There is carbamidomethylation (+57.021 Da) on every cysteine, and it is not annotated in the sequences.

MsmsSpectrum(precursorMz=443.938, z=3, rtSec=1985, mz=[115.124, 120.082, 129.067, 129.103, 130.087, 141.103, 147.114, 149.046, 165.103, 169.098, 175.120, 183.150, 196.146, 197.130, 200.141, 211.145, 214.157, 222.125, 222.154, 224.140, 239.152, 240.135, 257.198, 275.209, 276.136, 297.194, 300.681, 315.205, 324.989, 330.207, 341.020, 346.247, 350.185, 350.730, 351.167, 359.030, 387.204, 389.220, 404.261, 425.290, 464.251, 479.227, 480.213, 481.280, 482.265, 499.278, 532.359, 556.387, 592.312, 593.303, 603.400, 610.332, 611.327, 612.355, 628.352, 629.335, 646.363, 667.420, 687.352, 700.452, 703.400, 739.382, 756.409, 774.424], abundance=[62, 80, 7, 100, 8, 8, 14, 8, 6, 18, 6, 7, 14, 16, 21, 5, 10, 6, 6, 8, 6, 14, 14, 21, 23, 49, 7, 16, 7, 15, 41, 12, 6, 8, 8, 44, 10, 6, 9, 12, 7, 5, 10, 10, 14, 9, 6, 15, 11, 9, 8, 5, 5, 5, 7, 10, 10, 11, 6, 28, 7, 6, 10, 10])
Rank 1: QKQ[Deamidated]LFQLPAKK 99%
Modifications: deamidation on Q3 | Calculated mass: 1328.7816 Da | Share of listed intensity explained: 46% | Bond coverage: 6 of 10 | Taxon: Homo sapiens | Order not shown by the fragments: Q1-F5
Peak labels: y1-H2O = 129.103; immonium F = 120.082; internal PAK = 297.194; y2 = 275.209; y5 = 556.387; y2-H2O = 257.198; y1 = 147.114; b4-NH3 = 482.265; b2-NH3 = 240.135; y4-H2O = 425.290; y3 = 346.247; y6-NH3 = 667.420; b4-H2O = 481.280; b5-NH3 = 629.335; b6 = 774.424; b5 = 646.363; b6-H2O = 756.409; y1-NH3 = 130.087; b5-H2O = 628.352; b2-H2O = 239.152; y4 2+ = 222.154; internal LFQ = 389.220

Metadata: The sample was obtained from Homo sapiens. Enzymatic digestion was performed using trypsin. Precursors were fragmented using HCD.